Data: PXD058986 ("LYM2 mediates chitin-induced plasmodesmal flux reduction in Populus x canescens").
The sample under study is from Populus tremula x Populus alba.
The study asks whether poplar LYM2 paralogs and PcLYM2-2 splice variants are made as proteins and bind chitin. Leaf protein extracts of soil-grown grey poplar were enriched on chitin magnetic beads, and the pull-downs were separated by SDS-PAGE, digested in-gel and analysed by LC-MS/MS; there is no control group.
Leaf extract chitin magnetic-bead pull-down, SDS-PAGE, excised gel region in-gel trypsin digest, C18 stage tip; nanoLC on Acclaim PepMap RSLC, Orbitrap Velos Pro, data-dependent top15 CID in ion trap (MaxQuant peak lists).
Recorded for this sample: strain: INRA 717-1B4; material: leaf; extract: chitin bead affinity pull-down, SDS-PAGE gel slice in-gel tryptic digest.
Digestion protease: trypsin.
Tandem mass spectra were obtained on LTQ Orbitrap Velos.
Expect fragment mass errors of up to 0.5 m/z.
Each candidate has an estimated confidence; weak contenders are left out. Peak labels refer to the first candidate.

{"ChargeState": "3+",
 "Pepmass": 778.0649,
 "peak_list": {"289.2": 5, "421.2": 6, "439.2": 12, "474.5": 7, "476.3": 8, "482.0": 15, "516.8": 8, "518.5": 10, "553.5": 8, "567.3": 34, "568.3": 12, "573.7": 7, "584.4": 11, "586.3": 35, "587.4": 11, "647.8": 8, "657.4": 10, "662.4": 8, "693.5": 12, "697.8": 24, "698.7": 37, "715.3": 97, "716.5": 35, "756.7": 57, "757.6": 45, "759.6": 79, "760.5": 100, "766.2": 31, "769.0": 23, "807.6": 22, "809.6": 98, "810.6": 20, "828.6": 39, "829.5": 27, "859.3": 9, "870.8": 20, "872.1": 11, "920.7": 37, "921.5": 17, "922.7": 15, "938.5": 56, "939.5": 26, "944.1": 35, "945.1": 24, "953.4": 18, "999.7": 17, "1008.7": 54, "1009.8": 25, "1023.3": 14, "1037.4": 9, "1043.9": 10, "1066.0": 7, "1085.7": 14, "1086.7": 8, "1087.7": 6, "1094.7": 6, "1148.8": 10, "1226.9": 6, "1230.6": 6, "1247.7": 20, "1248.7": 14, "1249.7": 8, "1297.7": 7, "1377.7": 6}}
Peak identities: 289.2 y3, 586.3 y6, 715.3 y7, 828.6 y8, 1085.7 y10, 1297.7 y12, 697.8 y13²⁺, 662.4 b6, 938.5 b8, 518.5 b9²⁺, 1148.8 b10, 1247.7 b11, 809.6 b14²⁺, 1377.7 y13-NH3, 1230.6 b11-NH3, 587.4 y6 M+1, 716.5 y7 M+1, 829.5 y8 M+1, 939.5 b8 M+1, 1086.7 y10 M+1, 1248.7 b11 M+1
Match: TM[Oxidation]LGENLYPLVEQLEPEAAAK
ID confidence: 90%
Modifications: oxidation on M2
Calculated monoisotopic mass: 2331.1668 Da
Error: +2.6 ppm
Backbone bonds with an ion: 9 of 20
Neutral mass: 2331.173 Da
Stretches of unproven order: T1-N6, L7-Y8, E12-Q13, P16-A18, A19-K21